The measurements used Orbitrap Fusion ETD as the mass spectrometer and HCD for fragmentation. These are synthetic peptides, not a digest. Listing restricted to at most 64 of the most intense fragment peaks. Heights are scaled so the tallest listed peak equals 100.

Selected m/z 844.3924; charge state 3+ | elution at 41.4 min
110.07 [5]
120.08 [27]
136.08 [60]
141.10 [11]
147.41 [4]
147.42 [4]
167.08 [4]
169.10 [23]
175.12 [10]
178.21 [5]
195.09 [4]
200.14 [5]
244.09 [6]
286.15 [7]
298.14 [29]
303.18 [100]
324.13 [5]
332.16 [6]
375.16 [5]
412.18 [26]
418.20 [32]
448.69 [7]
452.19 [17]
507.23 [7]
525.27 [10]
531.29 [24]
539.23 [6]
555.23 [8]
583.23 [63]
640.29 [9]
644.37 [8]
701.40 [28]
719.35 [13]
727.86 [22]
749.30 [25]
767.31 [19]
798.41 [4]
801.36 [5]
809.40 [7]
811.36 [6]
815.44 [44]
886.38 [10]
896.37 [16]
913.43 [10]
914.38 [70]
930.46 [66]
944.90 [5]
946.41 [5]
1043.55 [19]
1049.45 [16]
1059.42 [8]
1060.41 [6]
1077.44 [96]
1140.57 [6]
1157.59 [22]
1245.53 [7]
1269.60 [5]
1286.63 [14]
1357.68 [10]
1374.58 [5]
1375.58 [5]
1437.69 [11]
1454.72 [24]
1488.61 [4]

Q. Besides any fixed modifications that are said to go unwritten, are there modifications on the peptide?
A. Nope.

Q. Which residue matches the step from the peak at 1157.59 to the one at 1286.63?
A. A gap of 129.04 fits glutamate (E), residue mass 129.04.

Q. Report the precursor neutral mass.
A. 2530.155 Da, from (m/z − 1.00728) × 3.

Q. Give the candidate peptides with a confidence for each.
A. HGEQMPSFYPAENLDNGLIDQR
Reliability: 99%

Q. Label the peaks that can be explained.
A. 110.07 imm(H), 120.08 imm(F), 136.08 imm(Y), 141.10 internal PA-CO, 169.10 internal PA, 175.12 y1, 195.09 b2, 244.09 internal EN, 286.15 y2-NH3, 298.14 internal PAE, 303.18 y2, 324.13 b3, 332.16 internal PSF, 375.16 b7-H2O^2+, 412.18 internal PAEN, 418.20 y3, 448.69 b8-H2O^2+, 452.19 b4, 525.27 internal PAENL, 531.29 y4, 539.23 b9^2+, 555.23 a5, 583.23 b5, 640.29 internal PAENLD, 644.37 y5, 701.40 y6, 719.35 y13-NH3^2+, 727.86 y13^2+, 749.30 b7-H2O, 767.31 b7, 798.41 y7-NH3, 801.36 b14^2+, 815.44 y7, 886.38 a8, 896.37 b8-H2O, 913.43 y8-NH3, 914.38 b8, 930.46 y8, 1043.55 y9, 1049.45 a9, 1060.41 b9-NH3, 1077.44 b9, 1140.57 y10-NH3, 1157.59 y10, 1245.53 b11, 1269.60 y11-NH3, 1286.63 y11, 1357.68 y12, 1374.58 b12, 1375.58 b12 isotope, 1437.69 y13-NH3, 1454.72 y13, 1488.61 b13

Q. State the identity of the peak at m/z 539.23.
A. The peak at m/z 539.23 comes from b9^2+, that is, the first 9 residues (HGEQMPSFY), charge 2+.

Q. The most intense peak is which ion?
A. The signal at m/z 303.18 corresponds to y2, namely the last 2 residues (QR), charge 1+.

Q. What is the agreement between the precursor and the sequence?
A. The calculated m/z comes out at 844.3922, for an error of +0.3 ppm.

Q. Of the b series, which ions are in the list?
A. b2, b3, b4, b5, b7, b8, b9, b11, b12, b13 and b14.